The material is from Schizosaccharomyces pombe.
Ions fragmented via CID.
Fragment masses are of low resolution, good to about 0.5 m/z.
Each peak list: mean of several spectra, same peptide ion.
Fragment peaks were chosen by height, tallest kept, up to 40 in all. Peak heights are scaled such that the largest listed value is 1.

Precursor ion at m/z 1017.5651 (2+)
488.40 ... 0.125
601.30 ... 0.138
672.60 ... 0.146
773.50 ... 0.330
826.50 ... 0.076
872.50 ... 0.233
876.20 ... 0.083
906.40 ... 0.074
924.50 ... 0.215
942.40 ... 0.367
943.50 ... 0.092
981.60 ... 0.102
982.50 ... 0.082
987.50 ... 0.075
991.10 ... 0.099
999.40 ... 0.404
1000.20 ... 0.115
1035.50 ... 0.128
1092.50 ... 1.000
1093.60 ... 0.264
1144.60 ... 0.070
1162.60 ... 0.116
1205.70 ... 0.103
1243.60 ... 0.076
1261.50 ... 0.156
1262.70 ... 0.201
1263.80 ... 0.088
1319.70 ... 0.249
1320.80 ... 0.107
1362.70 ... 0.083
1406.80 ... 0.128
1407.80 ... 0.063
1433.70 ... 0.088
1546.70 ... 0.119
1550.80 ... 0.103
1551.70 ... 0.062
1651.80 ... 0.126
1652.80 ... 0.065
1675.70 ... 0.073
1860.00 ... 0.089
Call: VALVTGSSGGIGYVTALELAR
Confidence: 99%
Calculated mass: 2033.1157 Da
Matched intensity: 94%
Protein match: Uncharacterized oxidoreductase C736.13 (SPCC736.13, O74959)
Order taken from the database: V1-L3, G6-S7, L19-A20
Peak labels:
488.40: y4
601.30: y5
672.60: y6
773.50: y7
872.50: y8
1035.50: y9
1092.50: y10
1205.70: y11
1262.70: y12
1319.70: y13
1406.80: y14
1550.80: y16
1651.80: y17
826.50: y17²⁺
876.20: y18²⁺
942.40: b11
999.40: b12
1162.60: b13
1261.50: b14
1362.70: b15
1433.70: b16
1546.70: b17
1675.70: b18
1860.00: b20
924.50: b11-H2O
981.60: b12-H2O
1144.60: b13-H2O
1243.60: b14-H2O
943.50: b11 M+1
982.50: b12-H2O M+1
1093.60: y10 M+1
1263.80: y12 M+1
1320.80: y13 M+1
1407.80: y14 M+1
1551.70: y16 M+1
1652.80: y17 M+1